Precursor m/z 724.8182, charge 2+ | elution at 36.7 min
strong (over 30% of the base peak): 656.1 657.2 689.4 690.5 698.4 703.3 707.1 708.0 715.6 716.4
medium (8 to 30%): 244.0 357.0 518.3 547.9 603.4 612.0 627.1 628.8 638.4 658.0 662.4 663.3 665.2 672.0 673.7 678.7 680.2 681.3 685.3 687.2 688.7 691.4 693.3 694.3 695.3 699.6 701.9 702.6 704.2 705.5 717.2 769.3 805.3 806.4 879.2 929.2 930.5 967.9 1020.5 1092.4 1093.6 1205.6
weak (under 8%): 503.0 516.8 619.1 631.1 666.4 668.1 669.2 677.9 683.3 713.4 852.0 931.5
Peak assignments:
656.1  y5
769.3  y6 +L
929.2  y7 +C(+57.02)
1092.4  y8 +Y
1205.6  y9 +L
603.4  y9 2+
668.1  y10 2+ +E
244.0  b2 +(+57.02)-GE
357.0  b3 +L
680.2  b5 +YC(+57.02)
503.0  b4-NH3
715.6  precursor-H2O 2+
Peptide: (+57.02)-GELYC(+57.02)LPC(+57.02)HDK (45%); GE(+57.02)LYC(+57.02)LPC(+57.02)HDK (25%); another sequence or form (30%)

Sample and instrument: For digestion, trypsin was used. Fragmentation was done with CID. Fragment m/z values are accurate only to about 0.5.